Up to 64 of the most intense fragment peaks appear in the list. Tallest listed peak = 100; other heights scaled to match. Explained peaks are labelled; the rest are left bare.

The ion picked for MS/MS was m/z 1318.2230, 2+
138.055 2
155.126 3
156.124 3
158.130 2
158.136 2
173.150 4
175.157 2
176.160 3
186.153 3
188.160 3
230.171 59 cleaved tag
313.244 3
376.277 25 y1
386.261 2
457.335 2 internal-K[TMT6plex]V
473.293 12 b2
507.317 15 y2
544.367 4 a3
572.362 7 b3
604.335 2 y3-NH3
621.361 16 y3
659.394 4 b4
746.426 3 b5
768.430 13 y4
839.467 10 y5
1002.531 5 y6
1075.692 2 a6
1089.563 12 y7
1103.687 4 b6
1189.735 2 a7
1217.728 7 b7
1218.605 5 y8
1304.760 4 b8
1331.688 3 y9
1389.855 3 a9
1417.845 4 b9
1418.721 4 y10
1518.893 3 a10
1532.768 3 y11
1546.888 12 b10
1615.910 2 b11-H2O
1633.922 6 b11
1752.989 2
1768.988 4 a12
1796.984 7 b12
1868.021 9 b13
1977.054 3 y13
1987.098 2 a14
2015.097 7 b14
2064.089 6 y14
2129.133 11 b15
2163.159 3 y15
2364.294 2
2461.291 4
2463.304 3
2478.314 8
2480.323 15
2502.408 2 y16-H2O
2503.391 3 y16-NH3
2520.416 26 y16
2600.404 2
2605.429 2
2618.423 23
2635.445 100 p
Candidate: DK[TMT6plex]VSSK[TMT6plex]NSLESYAFNMK[TMT6plex]
Confidence: high, 99%
Modified residues: a TMT 6/10/11-plex tag on K2, a TMT 6/10/11-plex tag on K6 and a TMT 6/10/11-plex tag on K17; Calculated monoisotopic mass: 2634.4296 Da; Share of listed intensity explained: 82%; Backbone bonds with an ion: 16 of 16; From protein: Heat shock cognate 71 kDa protein (HSPA8, P11142); Protein positions: 534-550; Organism: Homo sapiens; Precursor neutral mass: 2634.431 Da; Order not fixed by the main ion series: none

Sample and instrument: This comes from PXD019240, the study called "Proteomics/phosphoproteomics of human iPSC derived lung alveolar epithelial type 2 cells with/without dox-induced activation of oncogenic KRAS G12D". Species: Homo sapiens. Conditions of this sample: strain: iPSC line with NKX2-1 GFP and SFTPC tdTomato reporters; material: iPSC-derived alveolar epithelial type 2 cells; genotype: doxycycline-inducible KRAS G12D in AAVS1; extract: whole proteome; tmt mix: doxycycline vs vehicle. Protease used: trypsin. MS instrument: Q Exactive HF-X. Fragments with a clear isotope pattern were recalculated as singly charged ions.